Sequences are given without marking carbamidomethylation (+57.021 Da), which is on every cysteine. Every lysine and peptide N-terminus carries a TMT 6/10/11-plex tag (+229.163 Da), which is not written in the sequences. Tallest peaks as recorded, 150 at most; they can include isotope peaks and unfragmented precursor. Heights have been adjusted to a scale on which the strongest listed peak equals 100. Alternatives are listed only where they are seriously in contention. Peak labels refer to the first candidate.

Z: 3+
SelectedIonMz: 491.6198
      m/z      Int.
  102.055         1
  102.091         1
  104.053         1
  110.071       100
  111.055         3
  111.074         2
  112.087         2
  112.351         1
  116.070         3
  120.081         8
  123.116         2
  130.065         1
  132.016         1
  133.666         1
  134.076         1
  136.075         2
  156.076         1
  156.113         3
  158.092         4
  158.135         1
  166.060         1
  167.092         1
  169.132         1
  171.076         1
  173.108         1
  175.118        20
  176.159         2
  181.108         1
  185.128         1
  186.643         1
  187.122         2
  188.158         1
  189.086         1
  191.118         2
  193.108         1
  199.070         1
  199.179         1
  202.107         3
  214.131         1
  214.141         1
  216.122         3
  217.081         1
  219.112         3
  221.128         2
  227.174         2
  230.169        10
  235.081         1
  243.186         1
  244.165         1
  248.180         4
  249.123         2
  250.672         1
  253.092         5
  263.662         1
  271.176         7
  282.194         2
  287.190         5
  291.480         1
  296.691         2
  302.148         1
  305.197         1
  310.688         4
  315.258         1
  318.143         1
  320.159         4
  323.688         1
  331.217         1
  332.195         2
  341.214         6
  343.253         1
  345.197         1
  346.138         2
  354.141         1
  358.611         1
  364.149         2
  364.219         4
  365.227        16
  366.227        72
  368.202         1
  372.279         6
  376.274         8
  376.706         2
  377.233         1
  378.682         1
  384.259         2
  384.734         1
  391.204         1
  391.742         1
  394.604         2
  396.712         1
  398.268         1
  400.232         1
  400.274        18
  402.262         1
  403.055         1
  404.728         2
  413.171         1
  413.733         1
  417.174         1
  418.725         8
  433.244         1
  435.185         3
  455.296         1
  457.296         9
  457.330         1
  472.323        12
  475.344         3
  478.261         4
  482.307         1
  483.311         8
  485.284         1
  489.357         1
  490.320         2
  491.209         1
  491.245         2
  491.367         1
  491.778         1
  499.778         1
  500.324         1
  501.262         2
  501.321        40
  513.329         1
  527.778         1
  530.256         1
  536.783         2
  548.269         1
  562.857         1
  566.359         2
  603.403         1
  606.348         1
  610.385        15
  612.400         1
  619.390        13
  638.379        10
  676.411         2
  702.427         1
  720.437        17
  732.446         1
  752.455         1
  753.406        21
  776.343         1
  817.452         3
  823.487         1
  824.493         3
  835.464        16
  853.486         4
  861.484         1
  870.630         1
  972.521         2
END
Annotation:
ion	m/z
imm(H)	110.071
imm(H) isotope	111.074
imm(R-NH3)	112.087
imm(F)	120.081
y1-NH3	158.092
y1	175.118
AL internal	185.128
DT-CO internal	189.086
FA-CO internal	191.118
DT-H2O internal	199.070
LI-CO internal	199.179
DT internal	217.081
FA internal	219.112
TF-CO internal	221.128
LI internal	227.174
whole tag	230.169
TF internal	249.123
HD internal	253.092
y2-NH3	271.176
b1	287.190
TFA-H2O internal	302.148
b4-H2O²⁺	310.688
TFA internal	320.159
FAL internal	332.195
DTF-H2O internal	346.138
THD internal	354.141
DTF internal	364.149
b5-H2O²⁺	368.202
a2	372.279
y3-NH3	384.259
b2	400.274
b6-H2O²⁺	418.725
TFAL internal	433.244
DTFA internal	435.185
y4-NH3	455.296
y4	472.323
b3-H2O	483.311
b7²⁺	501.262
b3	501.321
b8-H2O²⁺	527.778
b8²⁺	536.783
a4	610.385
y5	619.390
b4	638.379
y6-H2O	702.427
y6	720.437
b5	753.406
y7-H2O	817.452
y7	835.464
y8	972.521
Likeliest peptide: GLTHDTFALIR
Estimated probability: 99%
Mods: only the fixed ones | Chemical formula: C64[13C]4H110N17[15N]O18 | Precursor mass error: +1.7 ppm | Bond coverage: 9 of 10 | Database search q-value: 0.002 | Protein's organism: Nematostella vectensis | Measured neutral mass: 1471.838 Da | Residues whose order the peaks leave open: none

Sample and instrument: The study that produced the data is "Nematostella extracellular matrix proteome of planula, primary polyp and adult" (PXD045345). The origin of the sample is Nematostella vectensis. Conditions of this sample: material: decellularized mesoglea (extracellular matrix). Peptides were generated by digestion with trypsin. The measurements were made on Q Exactive.